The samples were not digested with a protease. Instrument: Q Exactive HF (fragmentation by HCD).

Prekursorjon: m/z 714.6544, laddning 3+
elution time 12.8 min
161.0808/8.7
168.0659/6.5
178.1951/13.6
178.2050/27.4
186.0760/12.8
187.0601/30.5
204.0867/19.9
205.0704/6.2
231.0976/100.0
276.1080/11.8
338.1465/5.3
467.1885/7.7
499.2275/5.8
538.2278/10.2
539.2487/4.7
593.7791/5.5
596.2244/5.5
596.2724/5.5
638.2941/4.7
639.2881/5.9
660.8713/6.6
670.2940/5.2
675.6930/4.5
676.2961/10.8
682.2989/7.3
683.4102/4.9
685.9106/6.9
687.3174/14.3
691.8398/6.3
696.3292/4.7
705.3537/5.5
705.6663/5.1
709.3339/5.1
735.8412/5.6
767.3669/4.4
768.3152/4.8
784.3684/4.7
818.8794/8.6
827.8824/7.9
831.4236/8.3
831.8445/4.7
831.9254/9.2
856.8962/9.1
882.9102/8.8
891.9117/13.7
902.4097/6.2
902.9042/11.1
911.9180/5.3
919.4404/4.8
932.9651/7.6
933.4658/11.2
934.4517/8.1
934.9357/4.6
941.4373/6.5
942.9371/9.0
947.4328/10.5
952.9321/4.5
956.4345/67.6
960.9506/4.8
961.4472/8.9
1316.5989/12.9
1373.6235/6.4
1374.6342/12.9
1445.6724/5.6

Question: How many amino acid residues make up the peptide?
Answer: 20 residues.

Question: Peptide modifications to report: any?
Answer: No, nothing to report.

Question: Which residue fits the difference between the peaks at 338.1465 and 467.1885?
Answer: It works out to 129.0420, which fits glutamate (E) (residue mass 129.0426).

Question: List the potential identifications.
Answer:
1. AEHEAPRQGPQDGPPSQEPD [0.99]

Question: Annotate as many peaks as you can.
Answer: 231.0976: y2, 338.1465: b3, 467.1885: b4, 538.2278: b5, 539.2487: int. PPSQE, 687.3174: b13++, 735.8412: b14++, 784.3684: b15++, 818.8794: b16-H2O++, 827.8824: b16++, 882.9102: b17-H2O++, 891.9117: b17++, 902.4097: b8-NH3, 902.9042: y17++, 919.4404: b8, 947.4328: b18-H2O++, 956.4345: b18++, 1316.5989: b12, 1373.6235: b13

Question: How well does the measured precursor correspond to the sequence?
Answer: Calc. m/z 714.6543, error +0.2 ppm.

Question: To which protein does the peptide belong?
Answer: Uncharacterized protein (PHYPA_017481, A0A2K1JM83), residues 13 to 32.